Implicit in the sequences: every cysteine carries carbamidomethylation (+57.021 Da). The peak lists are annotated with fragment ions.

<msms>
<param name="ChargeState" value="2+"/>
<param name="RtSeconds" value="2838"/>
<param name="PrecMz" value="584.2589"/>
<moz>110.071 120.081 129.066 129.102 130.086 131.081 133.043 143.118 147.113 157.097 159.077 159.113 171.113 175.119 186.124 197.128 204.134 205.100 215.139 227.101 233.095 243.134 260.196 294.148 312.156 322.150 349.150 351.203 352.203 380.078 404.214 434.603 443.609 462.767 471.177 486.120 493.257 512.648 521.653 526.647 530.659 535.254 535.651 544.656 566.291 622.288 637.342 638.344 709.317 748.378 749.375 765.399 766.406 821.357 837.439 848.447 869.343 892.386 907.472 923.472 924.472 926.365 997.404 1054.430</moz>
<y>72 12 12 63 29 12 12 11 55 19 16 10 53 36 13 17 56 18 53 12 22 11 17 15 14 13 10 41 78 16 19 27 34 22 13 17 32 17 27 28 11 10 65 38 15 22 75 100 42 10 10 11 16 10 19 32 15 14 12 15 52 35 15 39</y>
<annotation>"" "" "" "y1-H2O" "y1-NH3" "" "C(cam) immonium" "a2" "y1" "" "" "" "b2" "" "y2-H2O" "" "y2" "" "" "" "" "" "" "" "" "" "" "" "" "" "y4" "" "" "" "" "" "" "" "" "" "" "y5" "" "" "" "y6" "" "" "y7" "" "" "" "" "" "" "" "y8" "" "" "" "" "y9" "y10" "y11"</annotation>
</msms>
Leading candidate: LGAGCSSMAEGK
Chance of being right: 99%
Modifications: only the fixed ones
Elemental formula: C45H78N14O18S2
Precursor error: -2.4 ppm
Protein's organism: Mus musculus
Order not shown by the fragments: A9-E10

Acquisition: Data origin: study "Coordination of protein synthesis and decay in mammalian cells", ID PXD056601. This one is from Mus musculus. The peptides result from digestion with trypsin. MS/MS on Orbitrap Exploris 480, fragmentation by HCD.